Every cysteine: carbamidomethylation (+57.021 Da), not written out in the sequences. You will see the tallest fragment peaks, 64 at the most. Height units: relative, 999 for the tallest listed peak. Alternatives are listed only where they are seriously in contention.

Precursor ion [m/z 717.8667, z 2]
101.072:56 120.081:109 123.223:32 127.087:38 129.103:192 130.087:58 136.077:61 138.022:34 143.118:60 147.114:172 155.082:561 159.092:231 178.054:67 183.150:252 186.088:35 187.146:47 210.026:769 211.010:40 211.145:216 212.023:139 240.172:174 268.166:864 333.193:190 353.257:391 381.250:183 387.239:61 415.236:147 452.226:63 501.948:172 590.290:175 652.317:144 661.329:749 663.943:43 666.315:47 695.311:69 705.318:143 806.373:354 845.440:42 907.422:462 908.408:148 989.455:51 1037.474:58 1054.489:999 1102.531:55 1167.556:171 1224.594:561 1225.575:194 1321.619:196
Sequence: LPGIFTTDEQWK
Estimated confidence: near certain
Molecular formula: C67H99N15O20 | Matched intensity: 77% | Cleavages seen: 10 of 11 | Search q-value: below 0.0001 | Neutral mass: 1433.719 Da
Assignments:
Q immonium 101.072
F immonium 120.081
internal PG-CO 127.087
y1-H2O 129.103
y1-NH3 130.087
y1 147.114
internal PG 155.082
W immonium 159.092
a2 183.150
b2 211.145
a3 240.172
b3 268.166
y2 333.193
a4 353.257
b4 381.250
internal PGIF 415.236
y4 590.290
y11-H2O²⁺ 652.317
y11²⁺ 661.329
y5 705.318
y6 806.373
b8 845.440
y7 907.422
y8-NH3 1037.474
y8 1054.489
b10 1102.531
y9 1167.556
y10 1224.594

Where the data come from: Digested with trypsin. For these measurements the instrument was Q Exactive.